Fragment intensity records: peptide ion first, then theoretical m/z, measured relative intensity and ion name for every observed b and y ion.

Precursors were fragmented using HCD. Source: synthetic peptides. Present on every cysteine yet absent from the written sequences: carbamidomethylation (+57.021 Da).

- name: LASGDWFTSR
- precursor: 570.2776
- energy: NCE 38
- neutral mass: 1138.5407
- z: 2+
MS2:
175.119 → 32 [y1]
185.128 → 48 [b2]
262.151 → 10 [y2]
272.160 → 3 [b3]
329.182 → 2 [b4]
363.199 → 23 [y3]
510.267 → 45 [y4]
696.346 → 100 [y5]
811.373 → 17 [y6]
868.395 → 30 [y7]
955.427 → 82 [y8]
1026.464 → 50 [y9]

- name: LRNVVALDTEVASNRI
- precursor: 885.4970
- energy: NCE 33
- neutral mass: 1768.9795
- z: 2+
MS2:
270.192 → 4 [b2]
288.203 → 2 [y2]
384.235 → 3 [b3]
582.372 → 3 [b5]
659.383 → 5 [y6]
766.493 → 4 [b7]
819.950 → 9 [b15^2+]
828.955 → 100 [y15^2+]
881.520 → 25 [b8]
889.474 → 25 [y8]
1004.501 → 7 [y9]
1111.611 → 9 [b10]
1117.585 → 5 [y10]
1188.622 → 8 [y11]
1210.679 → 3 [b11]
1281.716 → 2 [b12]
1287.690 → 4 [y12]
1386.759 → 3 [y13]
1500.802 → 8 [y14]

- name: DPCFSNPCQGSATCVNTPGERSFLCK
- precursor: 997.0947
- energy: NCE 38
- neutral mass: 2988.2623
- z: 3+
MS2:
147.113 → 10 [y1]
213.087 → 23 [b2]
307.143 → 39 [y2]
373.118 → 100 [b3]
420.228 → 10 [y3]
520.186 → 16 [b4]
547.277 → 14 [y9^2+]
597.800 → 7 [y10^2+]
607.218 → 15 [b5]
654.328 → 8 [y5]
721.261 → 18 [b6]
810.429 → 16 [y6]
942.441 → 6 [y17^2+]
996.493 → 15 [y8]
1093.546 → 99 [y9]
1135.012 → 6 [y20^2+]
1194.594 → 26 [y10]
1308.636 → 45 [y11]
1407.705 → 18 [y12]
1567.736 → 15 [y13]
1668.783 → 14 [y14]
1739.820 → 7 [y15]
1826.852 → 5 [y16]
1883.874 → 8 [y17]

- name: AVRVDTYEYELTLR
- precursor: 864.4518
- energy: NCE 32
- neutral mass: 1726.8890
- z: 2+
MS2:
171.113 → 18 [b2]
175.119 → 67 [y1]
288.203 → 14 [y2]
327.214 → 22 [b3]
502.335 → 47 [y4]
541.309 → 99 [b5]
670.330 → 11 [b11^2+]
779.399 → 18 [y12^2+]
794.441 → 34 [y6]
934.463 → 46 [b8]
1086.547 → 17 [y8]
1097.526 → 31 [b9]
1187.594 → 100 [y9]
1226.569 → 47 [b10]
1302.621 → 51 [y10]
1339.653 → 13 [b11]
1401.690 → 62 [y11]
1553.785 → 23 [b13]

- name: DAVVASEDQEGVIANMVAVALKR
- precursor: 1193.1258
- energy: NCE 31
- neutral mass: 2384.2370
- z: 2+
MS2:
175.119 → 29 [y1]
187.071 → 25 [b2]
286.140 → 100 [b3]
303.214 → 12 [y2]
385.208 → 43 [b4]
416.298 → 14 [y3]
456.245 → 23 [b5]
487.335 → 42 [y4]
543.277 → 9 [b6]
586.404 → 18 [y5]
657.441 → 39 [y6]
672.320 → 6 [b7]
756.509 → 12 [y7]
787.347 → 4 [b8]
799.956 → 4 [y15^2+]
915.405 → 11 [b9]
965.507 → 9 [y18^2+]
1001.025 → 7 [y19^2+]
1001.592 → 30 [y9]
1044.448 → 11 [b10]
1050.560 → 10 [y20^2+]
1072.630 → 69 [y10]
1101.469 → 9 [b11]
1135.612 → 4 [y22^2+]
1185.714 → 68 [y11]
1200.538 → 6 [b12]
1284.782 → 11 [y12]
1341.803 → 53 [y13]
1470.846 → 31 [y14]
1598.905 → 17 [y15]
1713.932 → 18 [y16]
1842.974 → 7 [y17]
1930.006 → 14 [y18]

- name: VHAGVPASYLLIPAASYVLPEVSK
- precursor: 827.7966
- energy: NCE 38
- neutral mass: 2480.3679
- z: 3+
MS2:
147.113 → 9 [y1]
234.145 → 14 [y2]
333.213 → 17 [y3]
365.193 → 16 [b4]
464.262 → 8 [b5]
498.269 → 8 [b10^2+]
554.811 → 4 [b11^2+]
559.309 → 100 [y5]
561.314 → 10 [b6]
630.845 → 4 [y12^2+]
672.393 → 35 [y6]
695.398 → 3 [b14^2+]
771.461 → 16 [y7]
800.471 → 2 [y15^2+]
934.524 → 10 [y8]
995.531 → 33 [b10]
1021.556 → 10 [y9]
1092.594 → 11 [y10]
1108.615 → 21 [b11]
1163.631 → 5 [y11]
1221.699 → 12 [b12]
1260.683 → 28 [y12]

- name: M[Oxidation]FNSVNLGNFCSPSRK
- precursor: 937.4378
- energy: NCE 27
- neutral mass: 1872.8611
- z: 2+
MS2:
295.111 → 29 [b2]
409.154 → 12 [b3]
487.299 → 31 [y4]
496.186 → 15 [b4]
574.331 → 16 [y5]
595.254 → 12 [b5]
734.361 → 18 [y6]
790.386 → 36 [y14^2+]
822.381 → 16 [b7]
881.430 → 18 [y7]
1052.494 → 70 [y9]
1165.578 → 37 [y10]
1279.621 → 100 [y11]
1378.690 → 10 [y12]
1465.722 → 34 [y13]
1579.765 → 19 [y14]

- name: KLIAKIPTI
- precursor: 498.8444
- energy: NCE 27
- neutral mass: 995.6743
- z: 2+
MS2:
132.102 → 8 [y1]
233.150 → 12 [y2]
242.186 → 28 [b2]
330.202 → 100 [y3]
334.247 → 1 [b6^2+]
355.270 → 20 [b3]
378.255 → 2 [y7^2+]
382.773 → 8 [b7^2+]
426.307 → 93 [b4]
433.297 → 36 [b8^2+]
443.286 → 17 [y4]
554.402 → 13 [b5]
571.381 → 12 [y5]
642.419 → 42 [y6]
667.487 → 51 [b6]
755.503 → 76 [y7]
764.539 → 4 [b7]
865.587 → 5 [b8]
868.587 → 36 [y8]

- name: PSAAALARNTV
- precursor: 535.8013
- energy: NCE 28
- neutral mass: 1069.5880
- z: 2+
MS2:
118.086 → 1 [y1]
185.092 → 61 [b2]
219.134 → 4 [y2]
256.129 → 57 [b3]
327.166 → 46 [b4]
333.177 → 1 [y3]
369.716 → 2 [b8^2+]
398.203 → 27 [b5]
426.738 → 6 [b9^2+]
477.262 → 20 [b10^2+]
489.278 → 13 [y4]
511.287 → 12 [b6]
560.315 → 57 [y5]
582.325 → 3 [b7]
673.399 → 71 [y6]
738.426 → 4 [b8]
744.436 → 100 [y7]
815.473 → 88 [y8]
852.469 → 4 [b9]
886.510 → 91 [y9]
953.516 → 2 [b10]
973.543 → 97 [y10]

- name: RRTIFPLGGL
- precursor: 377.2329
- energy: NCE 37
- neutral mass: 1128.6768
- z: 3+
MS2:
132.102 → 100 [y1]
189.123 → 44 [y2]
207.632 → 34 [b3^2+]
264.174 → 27 [b4^2+]
313.210 → 9 [b2]
337.708 → 98 [b5^2+]
386.235 → 96 [b6^2+]
442.777 → 13 [b7^2+]
471.288 → 13 [b8^2+]
527.341 → 11 [b4]
674.410 → 27 [b5]

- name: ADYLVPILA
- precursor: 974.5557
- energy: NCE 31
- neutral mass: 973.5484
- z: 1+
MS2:
187.071 → 1 [b2]
203.139 → 19 [y2]
316.223 → 3 [y3]
350.135 → 100 [b3]
413.276 → 79 [y4]
463.219 → 51 [b4]
512.344 → 4 [y5]
562.287 → 13 [b5]
659.340 → 2 [b6]
772.424 → 2 [b7]

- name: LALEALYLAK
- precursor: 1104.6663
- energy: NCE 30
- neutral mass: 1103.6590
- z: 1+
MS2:
147.113 → 6 [y1]
185.128 → 10 [b2]
218.150 → 17 [y2]
298.213 → 17 [b3]
331.234 → 20 [y3]
427.255 → 23 [b4]
494.297 → 68 [y4]
498.292 → 100 [b5]
607.381 → 26 [y5]
611.376 → 57 [b6]
678.419 → 19 [y6]
774.440 → 62 [b7]
807.461 → 8 [y7]
887.524 → 16 [b8]
920.545 → 5 [y8]
958.561 → 4 [b9]